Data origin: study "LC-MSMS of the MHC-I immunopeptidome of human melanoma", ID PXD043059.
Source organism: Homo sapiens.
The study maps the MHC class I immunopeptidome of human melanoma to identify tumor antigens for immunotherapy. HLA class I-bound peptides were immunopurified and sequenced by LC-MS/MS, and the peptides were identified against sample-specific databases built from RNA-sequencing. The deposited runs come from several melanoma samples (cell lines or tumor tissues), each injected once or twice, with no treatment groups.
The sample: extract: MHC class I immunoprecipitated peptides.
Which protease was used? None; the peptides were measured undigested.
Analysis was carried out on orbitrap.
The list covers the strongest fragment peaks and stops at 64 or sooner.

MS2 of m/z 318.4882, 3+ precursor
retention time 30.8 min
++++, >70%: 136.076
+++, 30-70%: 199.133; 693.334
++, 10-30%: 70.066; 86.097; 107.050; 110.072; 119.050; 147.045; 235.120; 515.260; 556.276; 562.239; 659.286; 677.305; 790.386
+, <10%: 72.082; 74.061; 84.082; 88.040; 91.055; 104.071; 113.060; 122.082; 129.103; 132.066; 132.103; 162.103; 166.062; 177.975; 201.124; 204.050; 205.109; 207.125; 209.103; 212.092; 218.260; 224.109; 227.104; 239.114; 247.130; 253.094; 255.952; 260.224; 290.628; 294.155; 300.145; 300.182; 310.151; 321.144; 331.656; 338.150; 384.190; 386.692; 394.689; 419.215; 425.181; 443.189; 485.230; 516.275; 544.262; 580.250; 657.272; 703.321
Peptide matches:
* YPHATHDL (almost certain)
Elemental formula: C43H60N12O13
Matched intensity: 56%
Neutral mass: 952.443 Da
Order taken from the database: A4-T5
Identified fragments: imm(Y) = 136.08 | y6 = 693.33 | y7 = 790.39 | imm(P) = 70.07 | imm(L/I) = 86.10 | internal-PH = 235.12 | imm(H) = 110.07 | y5 = 556.28 | internal-PHATH = 544.26 | y3 = 384.19 | y2 = 247.13 | internal-ATHD = 425.18 | y1 = 132.10 | internal-HAT = 310.15 | y7-H2O++ = 386.69 | imm(D) = 88.04 | internal-PH-CO = 207.13 | internal-HD = 253.09 | internal-TH = 239.11 | imm(T) = 74.06 | internal-HA = 209.10